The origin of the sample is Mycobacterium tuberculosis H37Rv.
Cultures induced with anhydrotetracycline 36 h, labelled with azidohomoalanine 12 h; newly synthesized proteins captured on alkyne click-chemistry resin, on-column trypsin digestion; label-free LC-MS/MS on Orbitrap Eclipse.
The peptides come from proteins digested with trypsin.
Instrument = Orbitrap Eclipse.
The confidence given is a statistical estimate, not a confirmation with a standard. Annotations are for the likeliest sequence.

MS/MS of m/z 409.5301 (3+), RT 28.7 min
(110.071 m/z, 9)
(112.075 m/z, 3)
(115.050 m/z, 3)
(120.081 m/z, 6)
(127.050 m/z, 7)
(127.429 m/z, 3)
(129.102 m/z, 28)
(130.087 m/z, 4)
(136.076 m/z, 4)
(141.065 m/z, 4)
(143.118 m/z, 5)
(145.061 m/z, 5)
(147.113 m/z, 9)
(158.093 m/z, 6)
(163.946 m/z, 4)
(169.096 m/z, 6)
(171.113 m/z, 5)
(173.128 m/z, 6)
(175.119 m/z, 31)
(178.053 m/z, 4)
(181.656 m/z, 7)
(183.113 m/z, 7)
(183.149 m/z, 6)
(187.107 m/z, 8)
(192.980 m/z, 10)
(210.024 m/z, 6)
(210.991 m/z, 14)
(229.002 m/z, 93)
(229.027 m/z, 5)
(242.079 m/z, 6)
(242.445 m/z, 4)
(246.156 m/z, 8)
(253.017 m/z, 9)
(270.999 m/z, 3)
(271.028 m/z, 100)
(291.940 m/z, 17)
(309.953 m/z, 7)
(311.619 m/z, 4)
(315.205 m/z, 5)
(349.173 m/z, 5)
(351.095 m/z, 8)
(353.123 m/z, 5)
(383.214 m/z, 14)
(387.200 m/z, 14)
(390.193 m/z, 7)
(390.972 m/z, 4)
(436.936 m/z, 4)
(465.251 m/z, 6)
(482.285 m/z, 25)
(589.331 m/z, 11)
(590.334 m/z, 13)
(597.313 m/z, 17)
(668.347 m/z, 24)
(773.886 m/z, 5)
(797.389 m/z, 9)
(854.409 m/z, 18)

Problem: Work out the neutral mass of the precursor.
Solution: 1225.568 Da, where the mass equals 3 times (m/z − 1.00728).

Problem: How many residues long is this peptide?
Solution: The peptide is 12 residues long.

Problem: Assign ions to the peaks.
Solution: 110.07: immonium H, 143.12: a2+, 158.09: y1-NH3+, 171.11: b2+, 175.12: y1+, 246.16: y2+, 383.21: y3+, 390.19: y7-H2O++, 482.29: y4+, 597.31: y5+, 668.35: y6+, 797.39: y7+, 854.41: y8+

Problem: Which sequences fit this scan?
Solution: LGDSGEADVHAR
Confidence in the match: 0.99

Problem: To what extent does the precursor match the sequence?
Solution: Using the theoretical m/z of 409.5302, one obtains an error of -0.2 ppm.

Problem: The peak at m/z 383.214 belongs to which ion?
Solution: The ion y3+ accounts for m/z 383.214: the last 3 residues (HAR), charge 1+.

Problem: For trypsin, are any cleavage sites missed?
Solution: There are none.